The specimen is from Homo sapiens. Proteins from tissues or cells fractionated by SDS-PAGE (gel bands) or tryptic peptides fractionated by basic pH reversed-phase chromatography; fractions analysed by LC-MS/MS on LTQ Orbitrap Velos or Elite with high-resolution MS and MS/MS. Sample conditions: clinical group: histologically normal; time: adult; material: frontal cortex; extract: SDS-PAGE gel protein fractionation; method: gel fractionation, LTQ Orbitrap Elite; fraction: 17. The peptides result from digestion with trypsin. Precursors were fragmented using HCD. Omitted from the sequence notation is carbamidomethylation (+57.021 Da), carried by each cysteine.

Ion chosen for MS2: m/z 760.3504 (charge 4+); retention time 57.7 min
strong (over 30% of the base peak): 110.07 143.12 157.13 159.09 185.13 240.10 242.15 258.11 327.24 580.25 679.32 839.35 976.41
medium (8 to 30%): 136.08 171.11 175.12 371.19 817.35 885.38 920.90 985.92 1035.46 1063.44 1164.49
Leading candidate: IAGLEQEDLVEAHGTFYTSHCVSASCR with an M+1 precursor, 0.90
Modifications: only the fixed ones | Elemental formula: C128H197N37O45S2 | Matched intensity: 85% | Protein: NAD-dependent protein deacetylase sirtuin-2 (SIRT2, Q8IXJ6) | Protein's organism: Homo sapiens | Residues the ladder does not order: I1-A2, L4-E11, H13-Y17, S23-C26
Fragment assignments:
imm(H): 110.07
imm(Y): 136.08
internal-GL-28: 143.12
a2: 157.13
internal-GL: 171.11
y1: 175.12
b2: 185.13
internal-EQ-18: 240.10
b3: 242.15
internal-EQ: 258.11
internal-LEQ: 371.19
y5: 580.25
y6: 679.32
y7: 839.35
y15^2+: 885.38
y16^2+: 920.90
y8: 976.41
y9: 1063.44
y10: 1164.49